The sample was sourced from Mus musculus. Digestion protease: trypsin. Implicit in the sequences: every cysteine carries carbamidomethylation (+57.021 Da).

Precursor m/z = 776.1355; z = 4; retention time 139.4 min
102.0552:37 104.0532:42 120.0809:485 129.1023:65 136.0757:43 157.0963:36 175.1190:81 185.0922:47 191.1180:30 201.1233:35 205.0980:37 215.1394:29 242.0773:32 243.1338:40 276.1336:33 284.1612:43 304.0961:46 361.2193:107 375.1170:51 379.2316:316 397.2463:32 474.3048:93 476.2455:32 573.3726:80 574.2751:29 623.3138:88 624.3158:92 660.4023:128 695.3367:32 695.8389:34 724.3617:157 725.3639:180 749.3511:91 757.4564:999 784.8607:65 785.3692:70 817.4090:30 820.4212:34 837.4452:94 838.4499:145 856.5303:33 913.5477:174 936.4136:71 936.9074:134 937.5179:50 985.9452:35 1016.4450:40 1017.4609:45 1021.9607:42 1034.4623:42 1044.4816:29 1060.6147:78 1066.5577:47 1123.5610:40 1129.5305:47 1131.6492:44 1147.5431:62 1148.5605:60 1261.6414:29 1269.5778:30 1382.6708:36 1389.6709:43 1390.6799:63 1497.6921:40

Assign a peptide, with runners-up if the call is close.
  GSDDPDQIREGVLDAMGDVAFGVPSVIVSR | confident

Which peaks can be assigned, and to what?
imm(E) at 102.0552 | imm(M) at 104.0532 | imm(F) at 120.0809 | GV-28 internal at 129.1023 | GV internal at 157.0963 | y1 at 175.1190 | PS internal at 185.0922 | FG internal at 205.0980 | b3-18 at 242.0773 | AFG internal at 276.1336 | VPS internal at 284.1612 | MGD internal at 304.0961 | y3 at 361.2193 | b4 at 375.1170 | y7^2 at 379.2316 | PSVI internal at 397.2463 | y4 at 474.3048 | y5 at 573.3726 | y6 at 660.4023 | b14^2 at 749.3511 | y7 at 757.4564 | b15^2 at 784.8607 | b15^2 M+1 at 785.3692 | y8 at 856.5303 | y9 at 913.5477 | b18^2 at 936.4136 | b18^2 M+1 at 936.9074 | b19^2 at 985.9452 | y10 at 1060.6147 | y11 at 1131.6492 | b12 at 1269.5778 | b13 at 1382.6708 | b14 at 1497.6921
Probable co-eluting peptide: ENDIERFELLEVLTFDSVR, charge 3, m/z 775.40; its peaks: y4 at 476.2455 | y5 at 623.3138 | y6 at 724.3617 | y7 at 837.4452